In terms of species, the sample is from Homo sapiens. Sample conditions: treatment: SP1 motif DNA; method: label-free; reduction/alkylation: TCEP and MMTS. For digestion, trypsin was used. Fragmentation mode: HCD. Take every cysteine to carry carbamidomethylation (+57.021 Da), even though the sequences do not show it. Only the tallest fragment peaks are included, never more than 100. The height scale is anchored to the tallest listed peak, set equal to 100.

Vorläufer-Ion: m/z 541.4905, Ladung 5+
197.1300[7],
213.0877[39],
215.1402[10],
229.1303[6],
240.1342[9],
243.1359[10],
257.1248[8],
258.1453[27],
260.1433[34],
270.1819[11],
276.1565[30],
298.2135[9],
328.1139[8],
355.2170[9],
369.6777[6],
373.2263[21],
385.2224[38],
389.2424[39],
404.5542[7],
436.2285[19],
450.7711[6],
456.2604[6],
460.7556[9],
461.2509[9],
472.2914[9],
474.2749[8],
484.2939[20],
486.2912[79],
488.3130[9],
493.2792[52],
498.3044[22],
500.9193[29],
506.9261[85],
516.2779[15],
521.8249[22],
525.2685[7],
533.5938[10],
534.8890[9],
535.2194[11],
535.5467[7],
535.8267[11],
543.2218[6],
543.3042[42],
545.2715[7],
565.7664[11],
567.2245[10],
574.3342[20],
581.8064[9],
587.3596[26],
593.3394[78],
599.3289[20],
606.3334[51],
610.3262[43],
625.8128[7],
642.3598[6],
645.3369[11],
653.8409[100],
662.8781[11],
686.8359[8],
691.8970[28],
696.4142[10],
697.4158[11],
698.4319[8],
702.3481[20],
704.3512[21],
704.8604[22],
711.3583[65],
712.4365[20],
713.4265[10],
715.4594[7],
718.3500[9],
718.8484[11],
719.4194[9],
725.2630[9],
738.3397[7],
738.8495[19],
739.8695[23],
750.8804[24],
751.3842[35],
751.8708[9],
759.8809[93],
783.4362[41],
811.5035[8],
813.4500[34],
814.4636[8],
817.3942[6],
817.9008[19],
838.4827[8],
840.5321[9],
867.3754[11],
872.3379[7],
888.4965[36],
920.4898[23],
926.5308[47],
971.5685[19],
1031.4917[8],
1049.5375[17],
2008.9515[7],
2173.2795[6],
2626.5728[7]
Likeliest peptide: MKLTLKGGAAVDPDSGLEHSAHVLEK
Probability: 99%
Next best: none close
Precursor error: +3.7 ppm | Explained intensity: 56% | Source protein: Poly [ADP-ribose] polymerase 1 (PARP1, P09874) | Neutral mass: 2702.416 Da
Marked peaks: 197.1300: internal-LT-H2O; 213.0877: internal-DP; 215.1402: internal-LT; 229.1303: b4-NH3²⁺; 243.1359: internal-LE; 257.1248: internal-GGAA; 258.1453: y2-H2O; 260.1433: b2; 276.1565: y2; 328.1139: internal-DPD; 355.2170: b3-H2O; 373.2263: b3; 389.2424: y3; 436.2285: y12³⁺; 450.7711: b9²⁺; 456.2604: b4-H2O; 460.7556: y8²⁺; 474.2749: b4; 486.2912: b10²⁺; 488.3130: y4; 506.9261: y14³⁺; 525.2685: y9²⁺; 535.8267: b11²⁺; 545.2715: y15³⁺; 581.8064: y10²⁺; 587.3596: b5; 593.3394: b12²⁺; 610.3262: y11²⁺; 645.3369: y12-NH3²⁺; 653.8409: y12²⁺; 696.4142: y6; 698.4319: b6-NH3; 702.3481: y13-H2O²⁺; 711.3583: y13²⁺; 715.4594: b6; 750.8804: y14-H2O²⁺; 751.3842: y14-H2O²⁺ isotope; 759.8809: y14²⁺; 783.4362: y7; 817.3942: y15²⁺; 920.4898: y8; 971.5685: b10; 1049.5375: y9